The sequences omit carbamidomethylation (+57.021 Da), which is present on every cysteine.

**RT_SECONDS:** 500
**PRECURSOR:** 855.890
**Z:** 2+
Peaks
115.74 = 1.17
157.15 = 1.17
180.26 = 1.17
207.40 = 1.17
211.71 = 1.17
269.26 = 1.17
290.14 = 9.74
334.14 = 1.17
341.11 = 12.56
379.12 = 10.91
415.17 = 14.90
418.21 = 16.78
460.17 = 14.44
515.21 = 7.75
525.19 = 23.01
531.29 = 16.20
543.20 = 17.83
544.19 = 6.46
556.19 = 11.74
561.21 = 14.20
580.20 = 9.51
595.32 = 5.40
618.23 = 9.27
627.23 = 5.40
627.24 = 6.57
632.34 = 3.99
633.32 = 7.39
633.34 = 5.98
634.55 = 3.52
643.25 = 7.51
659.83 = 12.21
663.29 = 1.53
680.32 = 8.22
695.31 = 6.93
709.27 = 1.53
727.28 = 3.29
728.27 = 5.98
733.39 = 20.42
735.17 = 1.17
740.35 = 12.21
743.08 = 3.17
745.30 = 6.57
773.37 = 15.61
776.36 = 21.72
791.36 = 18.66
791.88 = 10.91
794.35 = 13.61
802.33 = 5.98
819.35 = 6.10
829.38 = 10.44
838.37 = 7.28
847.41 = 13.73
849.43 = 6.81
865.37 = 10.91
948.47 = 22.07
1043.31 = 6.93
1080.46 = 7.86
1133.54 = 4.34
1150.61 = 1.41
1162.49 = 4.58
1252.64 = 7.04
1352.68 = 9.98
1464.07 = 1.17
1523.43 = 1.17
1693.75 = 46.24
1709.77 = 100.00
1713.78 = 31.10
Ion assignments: 290.14 -> y(2) +DR, 418.21 -> y(3) +Q, 531.29 -> y(4) +L, 632.34 -> y(5) +T, 733.39 -> y(6) +T, 847.41 -> y(7) +N, 948.47 -> y(8) +T, 1352.68 -> y(12), 791.36 -> y(14)^2 +ND, 460.17 -> b(4), 561.21 -> b(5) +T, 1133.54 -> y(10)-NH3, 341.11 -> b(3)-H2O, 543.20 -> b(5)-H2O, 544.19 -> b(5)-NH3, 745.30 -> b(7)-H2O, 1162.49 -> b(11)-H2O
Peptide call: ENDTTTTTNTTLQDR
Certainty: 0.99
Calculated monoisotopic mass: 1709.7704 Da
Intensity explained: 30%
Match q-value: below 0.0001
Protein's organism: Saccharomyces cerevisiae
Measured neutral mass: 1709.765 Da
Residues whose order the peaks leave open: N2-D3, D14-R15

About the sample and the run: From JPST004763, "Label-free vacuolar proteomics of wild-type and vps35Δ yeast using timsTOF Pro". Biological source: Saccharomyces cerevisiae. Sample conditions: strain: BY4741; material: isolated vacuoles; genotype: vps35 deletion; time: stationary phase. Cleaved with trypsin. Spectra from timsTOF Pro.